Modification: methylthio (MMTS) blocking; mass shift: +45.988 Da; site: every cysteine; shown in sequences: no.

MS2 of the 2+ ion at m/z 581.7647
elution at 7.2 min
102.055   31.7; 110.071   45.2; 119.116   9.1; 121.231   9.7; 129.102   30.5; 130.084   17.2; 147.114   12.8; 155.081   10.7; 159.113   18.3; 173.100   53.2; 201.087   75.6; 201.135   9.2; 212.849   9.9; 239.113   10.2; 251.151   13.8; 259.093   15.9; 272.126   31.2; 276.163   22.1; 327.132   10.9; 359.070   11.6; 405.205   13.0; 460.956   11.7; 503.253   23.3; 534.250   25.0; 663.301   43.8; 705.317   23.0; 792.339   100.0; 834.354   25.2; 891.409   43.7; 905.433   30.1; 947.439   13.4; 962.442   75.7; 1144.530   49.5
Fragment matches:
  102.055 Imm-E
  201.087 b2
  259.093 int. EE
  272.126 b3
  276.163 y2
  405.205 y3
  534.250 y4
  663.301 y5
  792.339 y6
  891.409 y7
  962.442 y8
Proposed peptide: AEAVEEEETR (99%)
Mods: none; Bonds covered: 7 of 9; Neutral mass: 1161.515 Da; Residues whose order the peaks leave open: A1-E2, T9-R10

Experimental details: The sample under study is from Arabidopsis thaliana. Anti-GFP magnetic bead co-IP from GFP-NHP2 or Col-0 tissue; in-solution trypsin digestion (TCEP, MMTS); Evosep One 88 min gradient on C18 column; Orbitrap Exploris 480, positive mode DDA, HCD. Recorded for this sample: extract: anti-GFP immunoprecipitation. Enzyme: trypsin. Source instrument: Orbitrap Exploris 480.